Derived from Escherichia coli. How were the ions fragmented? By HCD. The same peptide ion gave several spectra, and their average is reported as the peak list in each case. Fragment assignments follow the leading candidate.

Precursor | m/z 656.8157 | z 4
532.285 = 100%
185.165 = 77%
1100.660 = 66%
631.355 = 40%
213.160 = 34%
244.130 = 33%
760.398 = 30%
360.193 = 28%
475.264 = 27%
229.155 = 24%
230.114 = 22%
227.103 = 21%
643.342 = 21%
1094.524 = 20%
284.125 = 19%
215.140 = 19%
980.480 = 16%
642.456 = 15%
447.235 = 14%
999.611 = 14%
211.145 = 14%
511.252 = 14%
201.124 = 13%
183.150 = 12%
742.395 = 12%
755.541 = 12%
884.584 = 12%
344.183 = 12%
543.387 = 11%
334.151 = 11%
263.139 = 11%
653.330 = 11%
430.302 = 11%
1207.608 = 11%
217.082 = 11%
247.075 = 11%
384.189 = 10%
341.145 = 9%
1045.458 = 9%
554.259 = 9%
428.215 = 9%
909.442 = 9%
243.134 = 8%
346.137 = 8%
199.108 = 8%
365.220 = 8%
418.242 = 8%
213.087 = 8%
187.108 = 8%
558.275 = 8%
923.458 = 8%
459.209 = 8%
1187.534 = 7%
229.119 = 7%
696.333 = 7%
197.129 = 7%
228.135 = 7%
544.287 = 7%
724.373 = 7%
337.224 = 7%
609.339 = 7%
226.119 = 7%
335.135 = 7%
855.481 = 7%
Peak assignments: 418.242 (y4), 475.264 (y5 +G), 532.285 (y6 +G), 631.355 (y7 +V), 760.398 (y8 +E), 923.458 (y9 +Y), 980.480 (y10 +G), 1094.524 (y11 +N), 1207.608 (y12 +I), 554.259 (b6), 653.330 (b7 +V), 909.442 (b10 +ANA), 1187.534 (b12 +YD), 226.119 (internal GSV-18), 244.130 (internal GSV), 335.135 (internal NGY), 341.145 (internal PEN), 511.252 (internal PENAV)
Assignment: AAPENAVANAYDMVINGYEVGGGSVR
Confidence in the match: 0.99
Elemental formula: C112H174N32O39S; Bonds covered: 13 of 25; Source protein: Aspartate--tRNA ligase (aspS, P21889); Species: Escherichia coli; Order not shown by the fragments: A1-A6, A8-A10, Y11-D12, M13-V14, G23-R26